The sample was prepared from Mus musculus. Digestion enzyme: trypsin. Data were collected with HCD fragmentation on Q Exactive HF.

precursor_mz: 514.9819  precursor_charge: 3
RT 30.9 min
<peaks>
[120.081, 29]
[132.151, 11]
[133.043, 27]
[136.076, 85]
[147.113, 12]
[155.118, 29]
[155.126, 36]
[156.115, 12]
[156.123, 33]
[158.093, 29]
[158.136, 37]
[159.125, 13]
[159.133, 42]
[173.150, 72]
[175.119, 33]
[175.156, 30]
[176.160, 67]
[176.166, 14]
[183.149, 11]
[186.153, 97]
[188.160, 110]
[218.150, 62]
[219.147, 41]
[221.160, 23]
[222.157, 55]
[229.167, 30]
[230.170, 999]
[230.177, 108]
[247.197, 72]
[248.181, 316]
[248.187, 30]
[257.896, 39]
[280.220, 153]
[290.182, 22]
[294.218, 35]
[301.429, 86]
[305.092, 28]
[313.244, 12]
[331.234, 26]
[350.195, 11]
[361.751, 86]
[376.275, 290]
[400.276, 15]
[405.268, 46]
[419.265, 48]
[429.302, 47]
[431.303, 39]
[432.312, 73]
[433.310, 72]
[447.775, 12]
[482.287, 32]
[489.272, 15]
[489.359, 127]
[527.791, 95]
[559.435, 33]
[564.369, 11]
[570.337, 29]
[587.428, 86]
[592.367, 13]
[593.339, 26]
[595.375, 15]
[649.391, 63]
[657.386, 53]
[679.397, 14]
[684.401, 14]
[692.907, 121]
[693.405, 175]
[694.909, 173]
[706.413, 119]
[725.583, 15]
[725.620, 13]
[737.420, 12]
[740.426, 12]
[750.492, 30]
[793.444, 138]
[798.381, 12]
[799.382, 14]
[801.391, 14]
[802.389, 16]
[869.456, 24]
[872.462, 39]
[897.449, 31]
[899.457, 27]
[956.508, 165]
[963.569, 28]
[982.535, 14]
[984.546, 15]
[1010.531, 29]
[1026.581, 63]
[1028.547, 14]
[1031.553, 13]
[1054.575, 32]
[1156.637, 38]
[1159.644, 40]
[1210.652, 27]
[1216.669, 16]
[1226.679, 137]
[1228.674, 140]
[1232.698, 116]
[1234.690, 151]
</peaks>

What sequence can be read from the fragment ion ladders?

The neutral mass calculated from the precursor m/z 514.9819 and charge 3+ is 1541.924 Da.

y series | from C-terminus | start H2O + H+ (19.018):
y1 376.275: +357.257 = K(+229.16)
y2 489.359: +113.084 = L/I
y3 649.391: +160.032 = C(+57.02)
y4 706.413: +57.022 = G
y5 793.444: +87.031 = S
y6 956.508: +163.064 = Y
The last y ion falls 586.42 short of MH+, which corresponds to K(+229.16) with the terminal +229.16

b series, N-terminal end first, starting from the mass of a proton (1.007):
b1 587.428: +586.421 = K(+229.16) with the terminal +229.16
b2 750.492: +163.064 = Y
b? 1054.575: +304.083 = residues not identified by this step
From the last b ion up to MH+ less water: 470.35 = a gap that could be K(+229.16) + L/I

For the matched peptide, [TMT6plex]-K[TMT6plex]YSGC[Carbamidomethyl]LK[TMT6plex], the calculated mass is 1541.921 Da. Note that the steps do not separate L from I.

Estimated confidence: very strong, 99%
Peak labels:
m/z 376.275: y1
m/z 489.359: y2
m/z 649.391: y3
m/z 706.413: y4
m/z 793.444: y5
m/z 956.508: y6
m/z 587.428: b1
m/z 294.218: b1++
m/z 750.492: b2
m/z 419.265: b3++
m/z 447.775: b4++
m/z 1054.575: b5
m/z 527.791: b5++
m/z 559.435: a1
m/z 1026.581: a5
m/z 305.092: internal SGC[Carbamidomethyl]
m/z 133.043: immonium C(cam)
m/z 136.076: immonium Y
m/z 230.170: tag ion